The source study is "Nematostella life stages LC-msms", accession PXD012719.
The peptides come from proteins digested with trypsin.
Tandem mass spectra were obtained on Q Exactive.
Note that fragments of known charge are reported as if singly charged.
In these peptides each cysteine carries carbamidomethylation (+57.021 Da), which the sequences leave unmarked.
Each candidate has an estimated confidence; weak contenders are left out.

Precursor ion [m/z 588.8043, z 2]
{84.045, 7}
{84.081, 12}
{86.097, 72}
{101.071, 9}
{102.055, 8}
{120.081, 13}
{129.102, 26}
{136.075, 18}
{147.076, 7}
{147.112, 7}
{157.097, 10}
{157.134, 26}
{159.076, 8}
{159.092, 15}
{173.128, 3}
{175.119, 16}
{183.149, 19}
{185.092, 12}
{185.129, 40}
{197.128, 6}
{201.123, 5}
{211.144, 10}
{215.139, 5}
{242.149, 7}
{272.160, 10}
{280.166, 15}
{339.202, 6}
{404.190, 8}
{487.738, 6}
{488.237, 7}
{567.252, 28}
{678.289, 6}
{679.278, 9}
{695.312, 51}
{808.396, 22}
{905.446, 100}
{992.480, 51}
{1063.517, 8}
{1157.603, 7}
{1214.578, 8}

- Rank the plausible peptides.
  * LASPLQYNDR (0.99)

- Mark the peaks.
  175.119 (y1) | 404.190 (y3) | 567.252 (y4) | 695.312 (y5) | 808.396 (y6) | 905.446 (y7) | 992.480 (y8) | 1063.517 (y9) | 185.129 (b2) | 272.160 (b3) | 678.289 (y5-NH3) | 487.738 (y8-H2O 2+) | 157.134 (a2) | 157.097 (int SP-CO) | 159.076 (int AS) | 183.149 (int PL-CO) | 185.092 (int SP) | 211.144 (int PL) | 242.149 (int LQ) | 339.202 (int PLQ) | 84.045 (Imm-Q-NH3) | 86.097 (Imm-L/I) | 101.071 (Imm-Q) | 136.075 (Imm-Y) | 488.237 (y8-H2O 2+ isotope)

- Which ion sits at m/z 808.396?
  That's y6 at m/z 808.396, in other words the last 6 residues (LQYNDR), charge 1+.

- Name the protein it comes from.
  Peptidase S1 domain-containing protein (NEMVEDRAFT_v1g236044, A7SX50), residues 150 to 159.

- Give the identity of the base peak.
  The ion observed at m/z 905.446 is y7. It represents the last 7 residues (PLQYNDR), charge 1+.